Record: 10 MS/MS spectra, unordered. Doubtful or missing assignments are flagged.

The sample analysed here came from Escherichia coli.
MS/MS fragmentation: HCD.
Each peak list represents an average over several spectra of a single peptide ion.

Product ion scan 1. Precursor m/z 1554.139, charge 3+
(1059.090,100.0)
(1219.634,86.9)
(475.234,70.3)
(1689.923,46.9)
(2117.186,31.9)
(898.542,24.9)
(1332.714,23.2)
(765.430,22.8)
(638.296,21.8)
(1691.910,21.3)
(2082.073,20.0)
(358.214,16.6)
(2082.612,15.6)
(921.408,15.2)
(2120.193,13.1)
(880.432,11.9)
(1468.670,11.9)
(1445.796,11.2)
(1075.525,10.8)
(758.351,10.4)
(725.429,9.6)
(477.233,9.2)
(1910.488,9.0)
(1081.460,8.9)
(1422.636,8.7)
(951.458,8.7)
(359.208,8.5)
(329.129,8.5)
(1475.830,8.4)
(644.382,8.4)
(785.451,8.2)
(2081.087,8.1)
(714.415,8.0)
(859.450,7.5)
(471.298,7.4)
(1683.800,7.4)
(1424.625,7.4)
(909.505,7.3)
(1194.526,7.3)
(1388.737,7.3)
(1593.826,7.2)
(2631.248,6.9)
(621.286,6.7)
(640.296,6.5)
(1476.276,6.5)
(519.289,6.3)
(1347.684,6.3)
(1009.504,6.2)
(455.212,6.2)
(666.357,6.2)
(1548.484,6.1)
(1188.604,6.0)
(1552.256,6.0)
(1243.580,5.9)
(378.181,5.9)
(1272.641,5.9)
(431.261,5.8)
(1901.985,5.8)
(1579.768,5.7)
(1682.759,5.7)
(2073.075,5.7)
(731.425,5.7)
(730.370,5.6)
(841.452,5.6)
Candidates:
1. GQPSKPFVGVLSAGIN[Deamidated]AASPNKELAKEFLEN[Deamidated]YLLTDEGLEAVNK (doubtful, 30%)
2. GQPSKPFVGVLSAGINAASPN[Deamidated]KELAKEFLEN[Deamidated]YLLTDEGLEAVNK (doubtful, 25%)
The site of the modification is ambiguous.
Fragment assignments for the leading candidate:
y4	431.261
b8	841.452
y8	859.450
y10	1075.525
y11	1188.604
prec-NH3+++	1548.484
y14	1579.768
y36-NH3++	1901.985
y36++	1910.488
y39-H2O++	2073.075
y39++	2082.073

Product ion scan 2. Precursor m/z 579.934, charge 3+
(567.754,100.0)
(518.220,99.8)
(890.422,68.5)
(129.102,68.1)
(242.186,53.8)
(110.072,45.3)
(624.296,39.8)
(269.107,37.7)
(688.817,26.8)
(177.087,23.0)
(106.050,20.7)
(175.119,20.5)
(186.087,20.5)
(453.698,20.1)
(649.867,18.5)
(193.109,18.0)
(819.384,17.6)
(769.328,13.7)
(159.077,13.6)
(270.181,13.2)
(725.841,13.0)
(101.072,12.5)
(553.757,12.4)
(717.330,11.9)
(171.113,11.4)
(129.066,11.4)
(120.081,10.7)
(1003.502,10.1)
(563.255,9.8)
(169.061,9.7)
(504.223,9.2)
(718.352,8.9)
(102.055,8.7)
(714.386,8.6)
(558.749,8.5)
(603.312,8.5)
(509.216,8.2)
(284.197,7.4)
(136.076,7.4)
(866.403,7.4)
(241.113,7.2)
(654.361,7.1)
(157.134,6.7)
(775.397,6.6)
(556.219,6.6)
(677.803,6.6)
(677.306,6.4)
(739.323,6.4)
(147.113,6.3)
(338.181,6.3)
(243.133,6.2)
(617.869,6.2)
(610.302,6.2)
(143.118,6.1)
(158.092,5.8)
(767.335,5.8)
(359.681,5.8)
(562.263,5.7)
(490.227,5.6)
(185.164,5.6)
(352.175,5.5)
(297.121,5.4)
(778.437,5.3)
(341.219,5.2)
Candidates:
1. HMTADAAAHEVIEGQAS (confident, 99%)
Modifications: none; Share of listed intensity explained: 50%; Cleavages seen: 11 of 16; From protein: Phosphoenolpyruvate-protein phosphotransferase (ptsI, P08839); Organism: Escherichia coli
Fragment assignments:
Imm-Q	101.072
Imm-E	102.055
y1	106.050
Imm-H	110.072
GQ-CO internal	158.092
y2-H2O	159.077
y2	177.087
GQ internal	186.087
a2	241.113
IE internal	243.133
b2	269.107
b9++	453.698
b10-H2O++	509.216
b10++	518.220
b5	556.219
b11-H2O++	558.749
b11++	567.754
b12++	624.296
b13++	688.817
b14++	717.330
b8	769.328

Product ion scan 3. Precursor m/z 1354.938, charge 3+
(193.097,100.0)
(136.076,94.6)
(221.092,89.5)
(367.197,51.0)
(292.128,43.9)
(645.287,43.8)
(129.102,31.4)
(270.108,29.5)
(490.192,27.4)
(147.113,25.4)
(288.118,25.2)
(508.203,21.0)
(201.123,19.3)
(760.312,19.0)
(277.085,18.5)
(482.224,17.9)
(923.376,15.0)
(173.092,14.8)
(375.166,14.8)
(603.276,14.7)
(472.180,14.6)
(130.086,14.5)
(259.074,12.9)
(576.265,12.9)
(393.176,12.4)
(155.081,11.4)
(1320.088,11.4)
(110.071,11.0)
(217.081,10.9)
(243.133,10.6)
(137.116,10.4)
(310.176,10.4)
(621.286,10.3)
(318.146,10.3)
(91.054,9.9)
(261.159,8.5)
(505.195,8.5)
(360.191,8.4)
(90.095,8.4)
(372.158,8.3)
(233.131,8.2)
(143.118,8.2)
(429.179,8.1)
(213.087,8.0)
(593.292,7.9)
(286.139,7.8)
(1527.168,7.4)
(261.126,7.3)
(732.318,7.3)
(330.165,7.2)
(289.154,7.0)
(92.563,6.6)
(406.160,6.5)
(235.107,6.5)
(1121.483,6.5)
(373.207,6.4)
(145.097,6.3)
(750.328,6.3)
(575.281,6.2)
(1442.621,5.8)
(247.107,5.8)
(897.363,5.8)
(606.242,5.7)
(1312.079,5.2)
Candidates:
1. GYATDIEM[Oxidation]IGIEDGIVEFHRNNETTSCKYDYDGYK (fairly confident, 90%)
Modifications: oxidation on M8; Share of listed intensity explained: 83%; Cleavages seen: 16 of 34; From protein: Metal-binding protein ZinT (zinT, P76344); Organism: Escherichia coli
Fragment assignments:
Imm-H	110.071
y1-H2O	129.102
y1-NH3	130.086
Imm-Y	136.076
AT-CO internal	145.097
y1	147.113
AT-H2O internal	155.081
AT internal	173.092
a2	193.097
TD internal	217.081
b2	221.092
M[Oxidation]I-CO internal	233.131
YA internal	235.107
IE internal	243.133
EM[Oxidation]-H2O internal	259.074
M[Oxidation]I internal	261.126
ATD-H2O internal	270.108
EM[Oxidation] internal	277.085
DGI internal	286.139
ATD internal	288.118
b3	292.128
y2	310.176
M[Oxidation]IG internal	318.146
TDI internal	330.165
y3	367.197
b4-H2O	375.166
b4	393.176
y4	482.224
b5-H2O	490.192
DIEM[Oxidation] internal	505.195
b5	508.203
a6	593.292
b6-H2O	603.276
b6	621.286
y5	645.287
b7-H2O	732.318
b7	750.328
y6	760.312
b8	897.363
y7	923.376
y22++	1320.088
y26++	1527.168

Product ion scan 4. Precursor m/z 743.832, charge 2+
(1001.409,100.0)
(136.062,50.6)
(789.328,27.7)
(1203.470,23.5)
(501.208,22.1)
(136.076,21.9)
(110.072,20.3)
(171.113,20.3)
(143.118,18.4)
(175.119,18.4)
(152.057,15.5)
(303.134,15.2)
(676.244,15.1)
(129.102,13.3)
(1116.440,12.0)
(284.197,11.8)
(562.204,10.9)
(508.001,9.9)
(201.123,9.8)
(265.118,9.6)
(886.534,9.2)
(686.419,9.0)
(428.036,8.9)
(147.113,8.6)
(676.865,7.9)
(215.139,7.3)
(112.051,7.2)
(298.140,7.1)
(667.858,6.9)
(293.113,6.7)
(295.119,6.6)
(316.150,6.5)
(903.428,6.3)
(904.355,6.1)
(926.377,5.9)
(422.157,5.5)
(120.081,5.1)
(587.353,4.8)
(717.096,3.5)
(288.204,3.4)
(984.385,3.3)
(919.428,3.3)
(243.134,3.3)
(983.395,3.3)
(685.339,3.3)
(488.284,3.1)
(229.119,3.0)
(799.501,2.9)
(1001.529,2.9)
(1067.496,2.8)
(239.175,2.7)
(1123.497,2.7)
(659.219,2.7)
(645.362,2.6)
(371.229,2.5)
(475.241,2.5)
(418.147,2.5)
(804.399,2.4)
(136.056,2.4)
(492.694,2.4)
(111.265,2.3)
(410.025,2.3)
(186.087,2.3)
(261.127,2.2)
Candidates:
1. GLISDPDLNGSY[Phospho]R (confident, 99%)
Modifications: phosphorylation on Y12; Share of listed intensity explained: 55%; Cleavages seen: 10 of 12; From protein: Phospho-2-dehydro-3-deoxyheptonate aldolase, Trp-sensitive (aroH, P00887); Organism: Escherichia coli
Fragment assignments:
Imm-Y	136.076
a2	143.118
b2	171.113
y1	175.119
IS internal	201.123
DL internal	229.119
b3	284.197
ISD-H2O internal	298.140
ISD internal	316.150
b4	371.229
y2	418.147
y8-NH3++	492.694
y8++	501.208
y4	562.204
y5-NH3	659.219
y5	676.244
y6	789.328
y7	904.355
y8-H2O	983.395
y8-NH3	984.385
y8	1001.409
y9	1116.440
y10	1203.470

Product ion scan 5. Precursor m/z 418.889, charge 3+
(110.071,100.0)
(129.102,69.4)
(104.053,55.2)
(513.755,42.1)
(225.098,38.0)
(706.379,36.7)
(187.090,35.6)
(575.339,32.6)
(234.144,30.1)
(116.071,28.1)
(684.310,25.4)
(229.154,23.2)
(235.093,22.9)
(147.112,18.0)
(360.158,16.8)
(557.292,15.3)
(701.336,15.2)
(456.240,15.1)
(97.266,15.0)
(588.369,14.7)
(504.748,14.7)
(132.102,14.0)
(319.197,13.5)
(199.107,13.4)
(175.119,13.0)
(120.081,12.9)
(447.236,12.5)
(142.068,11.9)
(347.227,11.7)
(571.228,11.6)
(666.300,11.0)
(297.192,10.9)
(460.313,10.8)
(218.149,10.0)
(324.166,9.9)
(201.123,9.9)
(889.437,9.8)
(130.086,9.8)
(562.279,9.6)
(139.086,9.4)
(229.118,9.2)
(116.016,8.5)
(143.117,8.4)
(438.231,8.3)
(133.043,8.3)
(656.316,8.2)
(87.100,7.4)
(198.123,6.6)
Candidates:
1. HSVSC[Carbamidomethyl]LKVDPL (confident, 99%)
Modifications: carbamidomethylation on C5; Share of listed intensity explained: 36%; Cleavages seen: 7 of 10; From protein: Oligopeptide transport ATP-binding protein OppF (oppF, P77737); Organism: Escherichia coli
Fragment assignments:
Imm-H	110.071
y1	132.102
Imm-C(cam)	133.043
b2	225.098
y2	229.154
b3	324.166
b8-H2O++	447.236
b8++	456.240
b9-H2O++	504.748
b9++	513.755
b10++	562.279
b5	571.228
a6	656.316
b6-H2O	666.300
b6	684.310

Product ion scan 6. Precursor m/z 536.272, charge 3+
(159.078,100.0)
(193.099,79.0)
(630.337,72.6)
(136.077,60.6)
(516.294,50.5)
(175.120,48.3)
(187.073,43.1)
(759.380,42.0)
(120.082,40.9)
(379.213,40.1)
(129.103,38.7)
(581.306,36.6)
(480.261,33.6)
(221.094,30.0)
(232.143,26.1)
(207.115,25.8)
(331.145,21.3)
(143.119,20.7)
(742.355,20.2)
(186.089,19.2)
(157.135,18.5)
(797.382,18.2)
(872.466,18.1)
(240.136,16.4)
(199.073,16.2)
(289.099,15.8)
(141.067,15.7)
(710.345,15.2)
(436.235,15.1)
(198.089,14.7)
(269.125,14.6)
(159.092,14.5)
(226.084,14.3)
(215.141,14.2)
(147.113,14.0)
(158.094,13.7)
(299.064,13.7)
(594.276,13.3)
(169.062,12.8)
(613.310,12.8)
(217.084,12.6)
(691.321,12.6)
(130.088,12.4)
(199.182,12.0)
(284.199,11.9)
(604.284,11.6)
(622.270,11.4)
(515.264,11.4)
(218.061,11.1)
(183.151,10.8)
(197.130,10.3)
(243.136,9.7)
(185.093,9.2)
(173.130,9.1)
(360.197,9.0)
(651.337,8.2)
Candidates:
1. GYAC[Carbamidomethyl]GLLLENGGNLR (confident, 99%)
Modifications: carbamidomethylation on C4; Share of listed intensity explained: 39%; Cleavages seen: 7 of 14; From protein: Protein YdhQ (ydhQ, P77552); Organism: Escherichia coli
Fragment assignments:
Imm-Y	136.077
y1-NH3	158.094
y1	175.120
a2	193.099
b2	221.094
GLL internal	284.199
AC[Carbamidomethyl]G internal	289.099
C[Carbamidomethyl]GL internal	331.145
y5	516.294
a6	594.276
y6-NH3	613.310
b6	622.270
y6	630.337
y7-NH3	742.355
y7	759.380
y8	872.466

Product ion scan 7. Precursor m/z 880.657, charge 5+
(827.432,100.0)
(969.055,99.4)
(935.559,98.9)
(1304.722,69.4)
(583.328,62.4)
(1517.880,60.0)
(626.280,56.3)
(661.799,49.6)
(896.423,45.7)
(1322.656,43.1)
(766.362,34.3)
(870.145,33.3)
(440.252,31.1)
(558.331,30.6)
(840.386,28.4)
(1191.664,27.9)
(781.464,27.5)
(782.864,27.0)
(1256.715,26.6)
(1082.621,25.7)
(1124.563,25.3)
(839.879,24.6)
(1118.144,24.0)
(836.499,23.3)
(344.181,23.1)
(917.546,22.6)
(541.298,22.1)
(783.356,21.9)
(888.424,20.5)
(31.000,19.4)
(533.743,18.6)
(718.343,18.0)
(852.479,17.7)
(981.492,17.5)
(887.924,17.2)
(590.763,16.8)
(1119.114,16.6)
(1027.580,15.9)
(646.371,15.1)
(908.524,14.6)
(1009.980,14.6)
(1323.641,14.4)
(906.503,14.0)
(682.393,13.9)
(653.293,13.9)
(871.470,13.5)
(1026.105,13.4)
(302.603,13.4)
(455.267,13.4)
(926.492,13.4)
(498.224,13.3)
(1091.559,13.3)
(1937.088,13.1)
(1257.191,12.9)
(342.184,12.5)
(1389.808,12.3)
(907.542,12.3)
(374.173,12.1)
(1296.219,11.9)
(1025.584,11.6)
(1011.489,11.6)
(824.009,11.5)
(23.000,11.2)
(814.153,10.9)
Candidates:
1. HHQTYVNN[Deamidated]ANAALENLPEFANLPVEELITKLDQLPADKK (tentative, 50%)
2. HHQTYVN[Deamidated]NANAALENLPEFANLPVEELITKLDQLPADKK (tentative, 40%)
The site of the modification is ambiguous.
Fragment assignments for the leading candidate:
PEF internal	374.173
b8++	498.224
b9++	533.743
y5-NH3	541.298
y5	558.331
b10++	590.763
b11++	626.280
y17+++	646.371
b12-NH3++	653.293
b12++	661.799
b13++	718.343
b6	766.362
y7-H2O	781.464
b14++	782.864
b14++ isotope	783.356
b15++	839.879
b15++ isotope	840.386
y23+++	870.145
b16-NH3++	887.924
b16-NH3++ isotope	888.424
b16++	896.423
y17++	969.055
y18++	1025.584
y9	1027.580
y19++	1082.621
y20++	1118.144
y21++	1191.664
y11	1256.715
y23-NH3++	1296.219
y23++	1304.722
y17	1937.088

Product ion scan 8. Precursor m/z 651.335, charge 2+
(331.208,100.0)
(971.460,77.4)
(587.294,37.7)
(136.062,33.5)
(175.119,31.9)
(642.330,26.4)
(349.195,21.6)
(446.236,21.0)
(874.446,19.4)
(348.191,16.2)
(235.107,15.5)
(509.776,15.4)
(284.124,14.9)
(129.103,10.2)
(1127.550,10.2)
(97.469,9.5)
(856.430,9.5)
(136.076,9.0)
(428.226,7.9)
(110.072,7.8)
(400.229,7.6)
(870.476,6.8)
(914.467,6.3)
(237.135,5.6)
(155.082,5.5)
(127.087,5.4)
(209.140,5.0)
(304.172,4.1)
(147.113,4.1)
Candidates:
1. GPEMTALRDGVR (fairly confident, 90%)
Modifications: none; Share of listed intensity explained: 61%; Cleavages seen: 5 of 11; From protein: Dimethyl sulfoxide reductase DmsA (dmsA, P18775); Organism: Escherichia coli
Fragment assignments:
a2	127.087
b2	155.082
y1	175.119
b3	284.124
y3	331.208
y4-H2O	428.226
y4	446.236
y9++	509.776
prec-H2O++	642.330
b8	856.430
y8-NH3	870.476
b9	971.460
b11	1127.550

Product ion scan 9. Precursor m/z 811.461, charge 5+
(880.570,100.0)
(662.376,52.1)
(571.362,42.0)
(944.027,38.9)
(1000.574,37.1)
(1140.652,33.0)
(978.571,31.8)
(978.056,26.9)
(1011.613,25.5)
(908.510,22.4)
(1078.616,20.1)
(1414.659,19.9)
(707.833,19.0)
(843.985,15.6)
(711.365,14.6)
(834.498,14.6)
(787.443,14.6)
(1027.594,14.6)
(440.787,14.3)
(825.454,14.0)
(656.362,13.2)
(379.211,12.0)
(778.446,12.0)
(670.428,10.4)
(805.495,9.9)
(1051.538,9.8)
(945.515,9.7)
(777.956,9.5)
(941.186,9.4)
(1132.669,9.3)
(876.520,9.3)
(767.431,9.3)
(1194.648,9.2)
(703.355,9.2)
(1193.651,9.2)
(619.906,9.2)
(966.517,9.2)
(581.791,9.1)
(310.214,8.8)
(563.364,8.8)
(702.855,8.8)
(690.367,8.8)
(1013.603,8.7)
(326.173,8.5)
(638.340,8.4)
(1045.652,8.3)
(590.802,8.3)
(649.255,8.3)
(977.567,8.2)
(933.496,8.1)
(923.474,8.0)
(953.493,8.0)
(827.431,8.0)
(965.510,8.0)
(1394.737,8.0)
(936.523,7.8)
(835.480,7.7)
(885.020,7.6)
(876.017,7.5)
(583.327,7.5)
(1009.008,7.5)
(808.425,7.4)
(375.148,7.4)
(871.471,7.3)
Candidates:
1. GLAHPLKPVVLLGSN[Deamidated]GLTEGVLAEIEQALEHHELIKVK (fairly confident, 90%)
Modifications: deamidation on N15; Share of listed intensity explained: 35%; Cleavages seen: 14 of 37; From protein: RNA-binding protein YhbY (yhbY, P0AGK4); Organism: Escherichia coli
Fragment assignments:
b4	379.211
b11++	563.364
b12++	619.906
b16++	777.956
y13-H2O++	778.446
y13++	787.443
b17++	834.498
y14-NH3++	835.480
y14++	843.985
b18-H2O++	876.017
b18-NH3++	876.520
b18++	885.020
y15++	908.510
y16++	944.027
b20++	978.056
b20++ isotope	978.571
y17++	1000.574
b21++	1027.594
y19++	1078.616
y9	1132.669
y21++	1193.651

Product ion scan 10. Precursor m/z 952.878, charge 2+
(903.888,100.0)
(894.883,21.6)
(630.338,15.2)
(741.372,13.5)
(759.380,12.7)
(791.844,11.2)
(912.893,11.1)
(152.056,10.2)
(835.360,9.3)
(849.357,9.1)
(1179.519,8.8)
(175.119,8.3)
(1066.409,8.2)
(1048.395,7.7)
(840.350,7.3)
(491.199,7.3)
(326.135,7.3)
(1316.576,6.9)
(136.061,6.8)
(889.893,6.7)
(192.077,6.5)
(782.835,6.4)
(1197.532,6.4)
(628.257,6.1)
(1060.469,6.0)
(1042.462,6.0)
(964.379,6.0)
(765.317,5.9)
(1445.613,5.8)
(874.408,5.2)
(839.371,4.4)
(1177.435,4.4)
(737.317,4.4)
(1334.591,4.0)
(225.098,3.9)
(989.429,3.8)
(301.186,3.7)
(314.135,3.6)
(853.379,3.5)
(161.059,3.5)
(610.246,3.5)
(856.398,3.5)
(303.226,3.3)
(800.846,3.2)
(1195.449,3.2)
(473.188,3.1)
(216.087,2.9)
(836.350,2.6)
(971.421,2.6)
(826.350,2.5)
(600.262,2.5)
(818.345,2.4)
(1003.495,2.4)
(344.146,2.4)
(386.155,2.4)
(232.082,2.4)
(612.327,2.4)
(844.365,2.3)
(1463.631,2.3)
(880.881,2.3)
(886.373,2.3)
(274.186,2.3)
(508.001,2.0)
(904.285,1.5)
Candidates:
1. H[Phospho]SHEHHADDEPC[Carbamidomethyl]VVR (confident, 99%)
Modifications: phosphorylation on H1 and carbamidomethylation on C12; Share of listed intensity explained: 56%; Cleavages seen: 12 of 14; From protein: Glutamate--tRNA ligase (gltX, P04805); Organism: Escherichia coli
Fragment assignments:
y1	175.119
SH internal	225.098
y2	274.186
SHEH internal	491.199
y5	630.338
y6-H2O	741.372
y6	759.380
y13-H2O++	791.844
y13++	800.846
y14-H2O++	835.360
y14++	844.365
y7-H2O	856.398
y7	874.408
prec-H3PO4++	903.888
y8-H2O	971.421
y8	989.429
y9-H2O	1042.462
y9	1060.469
y10-H2O	1179.519
y10	1197.532
y11-H2O	1316.576
y11	1334.591
y12-H2O	1445.613
y12	1463.631